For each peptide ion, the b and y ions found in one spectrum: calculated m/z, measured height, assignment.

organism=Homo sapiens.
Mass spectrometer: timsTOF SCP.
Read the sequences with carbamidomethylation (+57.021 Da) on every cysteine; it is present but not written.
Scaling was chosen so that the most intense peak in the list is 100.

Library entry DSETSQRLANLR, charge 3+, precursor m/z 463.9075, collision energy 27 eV
288.20	39	y2
332.11	28	b3
371.74	33	y6^2
402.25	60	y3
433.16	34	b4
473.28	31	y4
479.28	46	y8^2
529.81	100	y9^2
586.37	27	y5
594.33	49	y10^2
637.84	54	y11^2
988.47	23	b9

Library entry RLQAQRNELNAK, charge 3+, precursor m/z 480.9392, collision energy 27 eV
332.19	37	y3
398.25	8	b3
434.25	39	b7^2
445.28	39	y4
469.29	26	b4
498.77	39	b8^2
555.31	57	b9^2
586.31	30	y10^2
597.35	24	b5
612.33	100	b10^2
647.85	40	b11^2
688.36	18	y6

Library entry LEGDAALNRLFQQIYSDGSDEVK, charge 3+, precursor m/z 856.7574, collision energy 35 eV
243.13	57	b2
415.18	16	b4
486.22	29	b5
500.22	61	y9^2
557.26	63	b6
634.30	62	y6
664.85	40	b12^2
670.34	41	b7
684.82	35	y12^2
728.88	48	b13^2
749.33	53	y7
758.35	46	y13^2
785.42	100	b14^2
814.89	39	y14^2
836.36	53	y8
910.47	62	b16^2
940.48	52	b9
949.97	42	y16^2
996.49	63	b18^2
999.43	43	y9
1006.51	17	y17^2
1042.03	66	y18^2
1163.57	34	y21^2
1211.58	47	b22^2

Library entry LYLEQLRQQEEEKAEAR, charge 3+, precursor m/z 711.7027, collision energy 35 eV
246.16	48	y2
277.15	64	b2
287.67	45	y5^2
352.19	57	y6^2
375.20	43	y3
390.24	35	b3
416.71	47	y7^2
446.24	45	y4
519.28	25	b4
574.33	26	y5
586.82	40	b9^2
609.29	44	y10^2
647.34	38	b5
687.34	72	y11^2
703.37	72	y6
715.87	40	b11^2
760.42	47	b6
807.91	58	y13^2
832.42	22	y7
872.43	100	y14^2
916.53	31	b7
928.98	47	y15^2
944.48	51	b15^2
961.46	36	y8
1010.51	39	y16^2
1559.77	17	b12

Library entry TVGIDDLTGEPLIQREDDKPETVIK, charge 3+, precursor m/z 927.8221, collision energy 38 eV
460.31	55	y4
486.26	46	b5
601.28	57	b6
686.41	71	y6
890.99	92	y15^2
929.53	83	y8
984.03	100	y17^2
984.48	57	b18^2
1206.12	100	y21^2

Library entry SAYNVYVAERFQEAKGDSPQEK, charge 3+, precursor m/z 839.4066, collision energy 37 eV
322.14	62	b3
436.18	100	b4
480.24	68	y9^2
535.25	72	b5
588.30	50	y5
698.31	52	b6
714.85	33	b12^2
760.35	20	y7
760.38	39	y13^2
779.37	51	b13^2
824.90	40	y14^2
860.42	47	y15^2
868.42	48	b8
878.94	46	b15^2
888.44	39	y8
909.95	48	y16^2
959.48	18	y9
964.96	50	b17^2
991.48	69	y17^2
1008.48	38	b18^2
1041.02	42	y18^2
1088.52	34	y10
1098.04	37	y19^2
1121.03	24	b20^2
1153.56	51	b10
1179.57	43	y20^2

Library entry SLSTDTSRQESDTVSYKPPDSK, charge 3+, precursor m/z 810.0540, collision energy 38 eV
288.16	66	b3
543.28	47	y5
561.30	100	y10^2
605.28	33	b6
834.44	82	y7
921.47	32	y8
1020.48	76	y18^2
1098.01	58	b20^2
1114.52	35	y20^2
1141.52	64	b21^2